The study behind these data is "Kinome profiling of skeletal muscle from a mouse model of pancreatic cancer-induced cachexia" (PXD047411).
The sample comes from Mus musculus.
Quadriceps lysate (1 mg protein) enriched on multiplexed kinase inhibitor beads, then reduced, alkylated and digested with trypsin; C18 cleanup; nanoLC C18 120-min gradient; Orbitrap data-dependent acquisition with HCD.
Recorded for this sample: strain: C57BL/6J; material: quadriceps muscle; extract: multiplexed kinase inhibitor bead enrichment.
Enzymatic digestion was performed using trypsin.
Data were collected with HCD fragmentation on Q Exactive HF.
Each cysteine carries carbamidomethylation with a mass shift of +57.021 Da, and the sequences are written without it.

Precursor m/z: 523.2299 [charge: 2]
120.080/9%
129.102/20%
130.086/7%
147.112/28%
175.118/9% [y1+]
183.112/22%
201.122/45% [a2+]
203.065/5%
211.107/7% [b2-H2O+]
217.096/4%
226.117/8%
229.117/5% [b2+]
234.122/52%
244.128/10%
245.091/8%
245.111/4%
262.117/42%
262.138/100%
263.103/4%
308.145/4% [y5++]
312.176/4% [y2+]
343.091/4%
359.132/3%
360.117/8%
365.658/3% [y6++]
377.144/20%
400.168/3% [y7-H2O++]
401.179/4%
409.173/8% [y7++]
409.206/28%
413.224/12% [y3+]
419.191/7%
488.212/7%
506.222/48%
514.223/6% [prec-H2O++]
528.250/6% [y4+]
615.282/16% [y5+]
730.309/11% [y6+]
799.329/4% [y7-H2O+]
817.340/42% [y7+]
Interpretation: EVSDSDTHR
Estimated confidence: firm, 99%
Modified residues: none; Chemical formula: C40H64N14O19; Explained intensity: 29%; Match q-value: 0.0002; Taxon: Mus musculus; Neutral mass: 1044.445 Da; Residues whose order the peaks leave open: E1-V2